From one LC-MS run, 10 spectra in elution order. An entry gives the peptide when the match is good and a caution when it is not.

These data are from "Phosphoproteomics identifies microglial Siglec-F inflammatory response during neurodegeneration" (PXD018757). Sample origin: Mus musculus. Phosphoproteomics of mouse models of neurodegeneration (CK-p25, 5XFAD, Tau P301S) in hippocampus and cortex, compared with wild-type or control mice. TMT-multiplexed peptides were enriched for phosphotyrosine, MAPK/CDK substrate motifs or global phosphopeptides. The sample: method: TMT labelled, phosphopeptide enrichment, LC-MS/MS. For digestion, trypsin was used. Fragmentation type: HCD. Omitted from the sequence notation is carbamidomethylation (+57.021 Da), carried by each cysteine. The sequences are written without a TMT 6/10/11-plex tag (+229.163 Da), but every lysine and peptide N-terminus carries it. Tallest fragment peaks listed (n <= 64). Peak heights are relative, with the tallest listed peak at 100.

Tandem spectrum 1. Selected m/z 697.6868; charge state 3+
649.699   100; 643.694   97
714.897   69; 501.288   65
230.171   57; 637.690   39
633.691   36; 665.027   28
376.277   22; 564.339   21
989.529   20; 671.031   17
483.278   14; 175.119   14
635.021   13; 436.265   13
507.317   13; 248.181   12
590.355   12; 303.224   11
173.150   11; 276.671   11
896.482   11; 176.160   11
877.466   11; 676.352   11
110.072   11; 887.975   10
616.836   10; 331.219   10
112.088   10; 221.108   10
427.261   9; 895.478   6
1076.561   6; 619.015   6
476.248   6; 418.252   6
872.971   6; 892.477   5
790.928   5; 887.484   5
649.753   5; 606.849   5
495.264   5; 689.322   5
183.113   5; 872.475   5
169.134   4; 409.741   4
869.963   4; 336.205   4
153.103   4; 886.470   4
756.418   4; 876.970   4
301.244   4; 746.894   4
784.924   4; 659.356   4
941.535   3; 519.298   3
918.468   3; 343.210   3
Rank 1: TST(ph)PVRSPGGSTM(ox)MK 0.70; else TSTPVRSPGGS(ph)TM(ox)MK 0.10; else TSTPVRSPGGST(ph)M(ox)MK 0.10
Positional isomers that this scan does not fully resolve.
Protein match: Paralemmin-1 (Palm, Q9Z0P4) | Species: Mus musculus
Annotation under the best match:
immonium R-NH3 112.088
tag ion 230.171
a1 303.224
b1 331.219
y1 376.277
b2 418.252
b6-H3PO4^2+ 427.261
b6^2+ 476.248
b3-H3PO4 501.288
y2 507.317
b8-H3PO4^2+ 519.298
y3-CH4SO 590.355
precursor-H3PO4^3+ 665.027
precursor-CH4SO^3+ 676.352
y12-CH4SO^2+ 714.897
y12^2+ 746.894
y7-CH4SO 892.477
y8-CH4SO 989.529
y9-CH4SO 1076.561

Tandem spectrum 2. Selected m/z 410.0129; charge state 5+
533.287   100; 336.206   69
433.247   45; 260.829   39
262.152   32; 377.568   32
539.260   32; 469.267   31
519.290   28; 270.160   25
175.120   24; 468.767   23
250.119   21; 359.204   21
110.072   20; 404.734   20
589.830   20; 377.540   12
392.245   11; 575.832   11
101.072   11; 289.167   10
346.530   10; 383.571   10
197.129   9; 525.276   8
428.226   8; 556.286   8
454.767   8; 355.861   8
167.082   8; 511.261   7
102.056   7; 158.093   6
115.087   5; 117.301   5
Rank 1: ARVDHGAEIITQS(ph)PSR 0.95
Elemental formula: C80[13C]4H142N26[15N]O30P | Error: +1.1 ppm | Protein match: Microtubule-associated protein 2 (Map2, P20357) | Species: Mus musculus
Annotation:
immonium Q 101.072
immonium E 102.056
immonium H 110.072
y1-NH3 158.093
y1 175.120
y2 262.152
b5^3+ 270.160
b6^3+ 289.167
b4^2+ 336.206
b8^3+ 355.861
y3 359.204
b5^2+ 404.734
y4-H3PO4 428.226
b6^2+ 433.247
b7^2+ 468.767
b8^2+ 533.287
y5-H3PO4 556.286
b9^2+ 589.830

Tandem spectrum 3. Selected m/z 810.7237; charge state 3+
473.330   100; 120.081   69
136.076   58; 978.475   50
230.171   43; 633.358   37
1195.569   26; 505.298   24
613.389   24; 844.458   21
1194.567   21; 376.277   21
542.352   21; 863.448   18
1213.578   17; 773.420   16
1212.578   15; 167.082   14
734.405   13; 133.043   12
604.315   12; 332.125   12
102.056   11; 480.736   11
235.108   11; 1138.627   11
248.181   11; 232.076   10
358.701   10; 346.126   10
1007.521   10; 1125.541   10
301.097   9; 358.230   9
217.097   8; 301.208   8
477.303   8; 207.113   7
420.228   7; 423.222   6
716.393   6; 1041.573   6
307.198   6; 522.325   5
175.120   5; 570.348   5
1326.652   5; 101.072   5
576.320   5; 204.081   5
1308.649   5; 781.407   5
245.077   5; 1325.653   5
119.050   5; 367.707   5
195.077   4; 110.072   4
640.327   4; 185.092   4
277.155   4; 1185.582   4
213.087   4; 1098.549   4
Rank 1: AGFQTEDFSLYACAS(ph)PK 0.99
Elemental formula: C100[13C]8H163N22[15N]2O35PS | Error: +4.6 ppm | Protein match: Serine/threonine-protein kinase B-raf (Braf, P28028) | Species: Mus musculus
Annotation:
immonium Q 101.072
immonium E 102.056
immonium F 120.081
immonium C(cam) 133.043
immonium Y 136.076
int AC-CO 204.081
int FS-CO 207.113
int FS-H2O 217.097
tag ion 230.171
int AC 232.076
int FS 235.108
int ED 245.077
int LY 277.155
b1 301.208
y4-H3PO4^2+ 307.198
int TED 346.126
b2 358.230
y1 376.277
y2 473.330
a3 477.303
b3 505.298
y3-H3PO4 542.352
y4-H3PO4 613.389
b4 633.358
y3 640.327
b5-H2O 716.393
b5 734.405
y5-H3PO4 773.420
y6-H3PO4 844.458
b6 863.448
b7 978.475
y7-H3PO4 1007.521
b8 1125.541
b9-H2O 1194.567
b9-H2O M+1 1195.569
b9 1212.578
b9 M+1 1213.578
b10 1325.653
b10 M+1 1326.652

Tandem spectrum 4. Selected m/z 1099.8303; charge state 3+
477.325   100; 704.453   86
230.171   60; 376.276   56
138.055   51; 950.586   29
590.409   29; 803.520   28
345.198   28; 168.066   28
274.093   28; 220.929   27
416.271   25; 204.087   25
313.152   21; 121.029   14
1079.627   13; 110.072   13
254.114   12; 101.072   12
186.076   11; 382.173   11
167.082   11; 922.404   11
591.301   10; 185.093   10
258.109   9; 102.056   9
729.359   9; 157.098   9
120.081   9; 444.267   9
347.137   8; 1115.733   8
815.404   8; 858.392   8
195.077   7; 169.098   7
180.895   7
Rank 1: DVM(ox)SDETNNEETES(ph)PSQEFVNITK 0.50; else DVM(ox)SDET(ph)NNEETESPSQEFVNITK 0.20; else DVM(ox)SDETNNEETESPS(ph)QEFVNITK 0.10; else DVM(ox)SDETNNEET(ph)ESPSQEFVNITK 0.05; else other 0.15
Positional isomers that this scan does not fully resolve.
Protein match: Microtubule-associated protein 1B (Map1b, P14873) | Species: Mus musculus
Annotation under the best match:
immonium Q 101.072
immonium E 102.056
immonium F 120.081
int PS-CO 157.098
int PS-H2O 167.082
int PS 185.093
tag ion 230.171
int QE 258.109
int PSQ 313.152
b1 345.198
y1 376.276
a2 416.271
b2 444.267
y2 477.325
y3 590.409
b3 591.301
y4 704.453
b5-CH4SO 729.359
y5 803.520
b6 922.404
y6 950.586
y7 1079.627

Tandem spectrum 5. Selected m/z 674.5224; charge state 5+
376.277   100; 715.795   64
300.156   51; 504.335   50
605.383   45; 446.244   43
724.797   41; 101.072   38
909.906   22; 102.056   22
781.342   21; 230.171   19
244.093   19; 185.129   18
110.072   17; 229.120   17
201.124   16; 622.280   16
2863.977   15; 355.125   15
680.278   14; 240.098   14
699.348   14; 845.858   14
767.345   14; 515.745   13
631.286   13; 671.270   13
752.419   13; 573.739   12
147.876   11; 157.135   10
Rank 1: SEPSS(ph)PDHGSSAIEQDLAALDAEM(ox)TQK 0.65; else SEPS(ph)SPDHGSSAIEQDLAALDAEM(ox)TQK 0.25
Positional isomers that this scan does not fully resolve.
Annotation under the best match:
immonium Q 101.072
immonium E 102.056
immonium H 110.072
int AI-CO 157.135
int AI 185.129
int DL-CO 201.124
int DL 229.120
tag ion 230.171
int QD 244.093
int DLA 300.156
y1 376.277
b2 446.244
y2 504.335
b8^2+ 573.739
y3 605.383
b11-H2O^2+ 680.278
b5-H3PO4 699.348
b12-H2O^2+ 715.795
b12^2+ 724.797
y4 752.419
b13^2+ 781.342
b14^2+ 845.858

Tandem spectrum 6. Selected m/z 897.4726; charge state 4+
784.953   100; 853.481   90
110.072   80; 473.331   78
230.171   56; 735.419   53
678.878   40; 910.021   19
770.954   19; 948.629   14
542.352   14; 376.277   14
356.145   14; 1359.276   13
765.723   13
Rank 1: VSIQSRPGSSQLVHIPEETQENISTS(ph)PK 0.85; else other 0.15
Elemental formula: C145[13C]8H255N40[15N]2O54P | Error: +4.7 ppm | Protein match: Phospholipid phosphatase-related protein type 4 (Plppr4, Q7TME0) | Species: Mus musculus
Annotation:
immonium H 110.072
tag ion 230.171
int PEE 356.145
y1 376.277
y2 473.331
y3-H3PO4 542.352
b11^2+ 678.878
b12^2+ 735.419
b13^2+ 784.953
b14^2+ 853.481
b15^2+ 910.021

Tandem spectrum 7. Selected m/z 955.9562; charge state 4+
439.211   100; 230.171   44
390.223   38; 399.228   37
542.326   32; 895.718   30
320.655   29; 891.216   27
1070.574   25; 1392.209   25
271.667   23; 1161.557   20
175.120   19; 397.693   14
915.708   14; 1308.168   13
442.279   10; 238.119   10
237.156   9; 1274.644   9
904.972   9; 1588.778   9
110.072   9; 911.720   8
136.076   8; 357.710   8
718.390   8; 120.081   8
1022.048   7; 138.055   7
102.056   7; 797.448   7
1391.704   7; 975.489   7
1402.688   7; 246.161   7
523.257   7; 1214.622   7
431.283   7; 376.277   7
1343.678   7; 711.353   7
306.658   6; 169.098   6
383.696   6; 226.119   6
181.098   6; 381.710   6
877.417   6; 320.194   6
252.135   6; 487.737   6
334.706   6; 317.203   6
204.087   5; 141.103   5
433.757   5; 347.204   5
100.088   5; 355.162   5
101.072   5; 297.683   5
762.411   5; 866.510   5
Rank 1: SRS(ph)PGT(ph)PAGEGSGSPPKWQIGEQEFEALM(ox)R 0.80; else SRS(ph)PGTPAGEGSGS(ph)PPKWQIGEQEFEALM(ox)R 0.05; else other 0.15
Positional isomers that this scan does not fully resolve.
Protein match: Alpha-adducin (Add1, Q9QYC0) | Species: Mus musculus
Annotation under the best match:
immonium Q 101.072
immonium E 102.056
immonium F 120.081
y1 175.120
int PAG 226.119
tag ion 230.171
b2^2+ 237.156
b3-H3PO4^2+ 271.667
b1 317.203
b4-H3PO4^2+ 320.194
b3^2+ 320.655
int PAGE 355.162
b5^2+ 397.693
b6-H3PO4^2+ 439.211
y4-CH4SO 442.279
b7-H3PO4^2+ 487.737
b8-H3PO4^2+ 523.257
b3-H3PO4 542.326
y6-CH4SO 718.390
int PPKWQ 866.510
b6-H3PO4 877.417
y8-CH4SO 975.489
y10-CH4SO 1161.557
y11-CH4SO 1274.644
y13-CH4SO 1588.778

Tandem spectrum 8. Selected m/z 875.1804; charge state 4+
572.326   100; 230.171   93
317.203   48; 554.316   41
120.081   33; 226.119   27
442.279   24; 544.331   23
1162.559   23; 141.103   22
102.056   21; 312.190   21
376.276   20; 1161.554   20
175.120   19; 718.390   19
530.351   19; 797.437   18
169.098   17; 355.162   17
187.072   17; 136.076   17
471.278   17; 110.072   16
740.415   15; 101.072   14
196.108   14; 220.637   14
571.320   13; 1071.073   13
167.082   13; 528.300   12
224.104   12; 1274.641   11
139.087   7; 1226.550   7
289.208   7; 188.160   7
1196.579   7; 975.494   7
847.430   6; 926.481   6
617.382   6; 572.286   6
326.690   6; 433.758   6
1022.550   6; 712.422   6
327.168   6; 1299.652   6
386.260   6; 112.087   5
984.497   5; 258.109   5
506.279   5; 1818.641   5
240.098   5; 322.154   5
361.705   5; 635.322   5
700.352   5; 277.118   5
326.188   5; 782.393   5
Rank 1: SPGTPAGEGSGS(ph)PPKWQIGEQEFEALM(ox)R 0.70; else SPGTPAGEGS(ph)GSPPKWQIGEQEFEALM(ox)R 0.20
Positional isomers that this scan does not fully resolve.
Protein match: Alpha-adducin (Add1, Q9QYC0) | Species: Mus musculus
Annotation under the best match:
immonium Q 101.072
immonium E 102.056
immonium R-NH3 112.087
immonium F 120.081
y1 175.120
int PAG 226.119
tag ion 230.171
int AGE-H2O 240.098
int AGE 258.109
a1 289.208
b1 317.203
y2 322.154
int GTPA 327.168
int PAGE 355.162
a2 386.260
y4-CH4SO 442.279
b3 471.278
y4 506.279
a4 544.331
b4-H2O 554.316
y5-CH4SO 571.320
b4 572.326
y5 635.322
a6 712.422
y6-CH4SO 718.390
b6 740.415
y6 782.393
b7 797.437
y7-CH4SO 847.430
b8 926.481
y8-CH4SO 975.494
y10-CH4SO 1161.554
y10-CH4SO M+1 1162.559
b12-H3PO4 1196.579
y11-CH4SO 1274.641

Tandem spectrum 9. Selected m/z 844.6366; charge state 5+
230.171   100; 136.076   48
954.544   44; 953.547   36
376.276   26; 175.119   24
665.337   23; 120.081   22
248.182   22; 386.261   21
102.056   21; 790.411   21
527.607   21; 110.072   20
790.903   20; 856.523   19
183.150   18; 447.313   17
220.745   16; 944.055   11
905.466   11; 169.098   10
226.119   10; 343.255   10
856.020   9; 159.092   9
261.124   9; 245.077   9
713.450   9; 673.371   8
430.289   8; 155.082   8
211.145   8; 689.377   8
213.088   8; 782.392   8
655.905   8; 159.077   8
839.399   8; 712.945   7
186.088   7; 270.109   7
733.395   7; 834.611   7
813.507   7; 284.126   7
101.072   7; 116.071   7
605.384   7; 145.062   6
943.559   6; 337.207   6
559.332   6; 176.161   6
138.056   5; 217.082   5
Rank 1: ISENYS(ph)DKSDVENADESSSSILKPLISPAAER 0.80; else ISENY(ph)SDKSDVENADESSSSILKPLISPAAER 0.05; else other 0.15
Positional isomers that this scan does not fully resolve.
Protein match: Electrogenic sodium bicarbonate cotransporter 1 (Slc4a4, O88343) | Species: Mus musculus
Annotation under the best match:
immonium E 102.056
immonium Y 136.076
y1 175.119
tag ion 230.171
b1 343.255
b2 430.289
b3 559.332
y10^2+ 655.905
b4 673.371
b8-H3PO4^2+ 689.377
b10-H3PO4^2+ 790.411
b10^2+ 839.399
y14^2+ 856.020
y14^2+ M+1 856.523
b6-H3PO4 905.466
y9 953.547
y9 M+1 954.544

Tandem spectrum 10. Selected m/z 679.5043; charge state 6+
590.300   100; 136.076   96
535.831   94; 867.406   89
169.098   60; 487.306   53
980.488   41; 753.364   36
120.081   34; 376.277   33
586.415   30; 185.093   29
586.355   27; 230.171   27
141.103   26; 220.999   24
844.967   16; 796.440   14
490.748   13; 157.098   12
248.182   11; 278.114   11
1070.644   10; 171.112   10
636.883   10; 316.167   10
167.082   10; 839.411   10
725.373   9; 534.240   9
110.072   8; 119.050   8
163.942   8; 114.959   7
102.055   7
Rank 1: SGSEYNLPAFMSLYS(ph)PTETPSGSSTTPSSGRPLK 0.30; else SGSEYNLPAFMSLYSPTET(ph)PSGSSTTPSSGRPLK 0.20; else SGSEYNLPAFMS(ph)LYSPTETPSGSSTTPSSGRPLK 0.10; else SGSEYNLPAFMSLYSPTETPS(ph)GSSTTPSSGRPLK 0.05; else other 0.35
Positional isomers that this scan does not fully resolve.
Annotation under the best match:
immonium E 102.055
immonium F 120.081
immonium Y 136.076
int PA-CO 141.103
int PS-CO 157.098
int PS-H2O 167.082
int PA 169.098
int PS 185.093
tag ion 230.171
int YN 278.114
int PAF 316.167
y1 376.277
y7^2+ 487.306
int PAFMS 534.240
y8^2+ 535.831
y9^2+ 586.355
y3 586.415
b4 590.300
y10^2+ 636.883
a5 725.373
b5 753.364
a6 839.411
b6 867.406
b7 980.488